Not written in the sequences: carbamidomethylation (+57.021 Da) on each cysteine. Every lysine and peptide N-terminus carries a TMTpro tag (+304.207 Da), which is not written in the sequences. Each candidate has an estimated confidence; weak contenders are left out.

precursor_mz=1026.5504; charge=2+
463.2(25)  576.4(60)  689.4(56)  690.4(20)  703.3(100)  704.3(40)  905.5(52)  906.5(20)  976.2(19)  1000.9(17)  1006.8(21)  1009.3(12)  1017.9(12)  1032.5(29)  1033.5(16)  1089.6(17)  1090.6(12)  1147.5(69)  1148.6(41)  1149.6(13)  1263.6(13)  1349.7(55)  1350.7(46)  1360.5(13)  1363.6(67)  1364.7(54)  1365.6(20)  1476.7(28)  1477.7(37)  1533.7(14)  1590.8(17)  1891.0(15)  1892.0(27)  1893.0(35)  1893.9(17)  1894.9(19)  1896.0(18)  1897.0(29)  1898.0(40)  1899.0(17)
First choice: SALITDDLTDAIICAR (strong, 90%)
Elemental formula: C81[13C]7H151N21[15N]2O30S; Intensity explained: 64%; Termini: one end was not made by the enzyme; Order not shown by the fragments: S1-A2, T5-D6, L8-D10, A11-I12, I13-R16
Peak labels:
703.3	y6
1032.5	y9
1147.5	y10
1363.6	y12
1476.7	y13
463.2	b2
576.4	b3
689.4	b4
905.5	b6
1349.7	b10
1533.7	b12
690.4	b4 isotope
704.3	y6 isotope
906.5	b6 isotope
1033.5	y9 isotope
1148.6	y10 isotope
1350.7	b10 isotope
1364.7	y12 isotope

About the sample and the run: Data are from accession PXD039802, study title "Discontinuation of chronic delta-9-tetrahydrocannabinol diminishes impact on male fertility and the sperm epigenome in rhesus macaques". The origin of the sample is Macaca mulatta. Sample conditions: run type: fraction series; material: seminal fluid; mixed conditions: pre-THC, moderate THC, heavy THC and post-discontinuation samples plus pooled reference. The digestion used trypsin. Measurements were performed with Orbitrap Fusion as the instrument. Fragment m/z values are accurate only to about 0.5.